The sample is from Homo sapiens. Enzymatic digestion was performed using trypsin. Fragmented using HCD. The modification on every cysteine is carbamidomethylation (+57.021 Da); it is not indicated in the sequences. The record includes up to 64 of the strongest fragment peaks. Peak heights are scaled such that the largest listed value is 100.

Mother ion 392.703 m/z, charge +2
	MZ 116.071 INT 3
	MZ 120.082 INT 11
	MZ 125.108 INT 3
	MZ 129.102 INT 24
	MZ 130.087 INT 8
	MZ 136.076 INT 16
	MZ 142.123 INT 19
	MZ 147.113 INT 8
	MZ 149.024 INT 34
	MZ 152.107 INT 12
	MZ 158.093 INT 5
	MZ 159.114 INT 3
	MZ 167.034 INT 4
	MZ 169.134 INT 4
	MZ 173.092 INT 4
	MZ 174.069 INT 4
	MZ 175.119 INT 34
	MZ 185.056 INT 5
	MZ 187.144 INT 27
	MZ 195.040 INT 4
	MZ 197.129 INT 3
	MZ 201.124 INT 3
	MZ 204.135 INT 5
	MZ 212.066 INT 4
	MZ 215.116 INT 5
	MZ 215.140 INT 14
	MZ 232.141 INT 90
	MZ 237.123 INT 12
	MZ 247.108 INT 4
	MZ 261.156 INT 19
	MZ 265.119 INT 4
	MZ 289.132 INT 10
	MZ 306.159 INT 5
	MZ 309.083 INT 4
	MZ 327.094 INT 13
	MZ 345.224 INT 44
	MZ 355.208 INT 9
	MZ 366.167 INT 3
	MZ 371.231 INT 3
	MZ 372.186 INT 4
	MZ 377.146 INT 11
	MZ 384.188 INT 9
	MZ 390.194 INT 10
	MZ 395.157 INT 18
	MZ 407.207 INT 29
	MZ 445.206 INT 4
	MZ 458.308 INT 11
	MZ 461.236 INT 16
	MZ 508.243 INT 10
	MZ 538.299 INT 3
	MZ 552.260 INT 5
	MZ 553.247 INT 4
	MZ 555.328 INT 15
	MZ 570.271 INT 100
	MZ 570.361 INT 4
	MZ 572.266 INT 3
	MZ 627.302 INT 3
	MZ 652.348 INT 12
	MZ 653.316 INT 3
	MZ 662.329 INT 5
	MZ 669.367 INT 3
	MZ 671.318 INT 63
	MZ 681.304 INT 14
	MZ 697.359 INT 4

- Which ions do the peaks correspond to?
  y1 +R 175.119 | y2 +M 306.159 | y3 +T 407.207 | y4 +Y 570.271 | y5 +T 671.318 | b2 +LT 215.140 | y1-NH3 158.093 | y2-NH3 289.132 | y4-H2O 552.260 | y4-NH3 553.247 | b2-H2O 197.129 | b4-H2O 461.236 | a2 187.144 | precursor-NH3^2 384.188 | internal TY-CO 237.123 | internal TY-H2O 247.108 | internal TY 265.119 | internal TYT 366.167 | imm Y 136.076

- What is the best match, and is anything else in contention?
  LTYTMR, probability 90%

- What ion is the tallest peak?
  Assignment for m/z 570.271: y4, i.e. the last 4 residues (YTMR), charge 1+.

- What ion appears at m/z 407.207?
  Peak m/z 407.207 -> y3: the last 3 residues (TMR), charge 1+.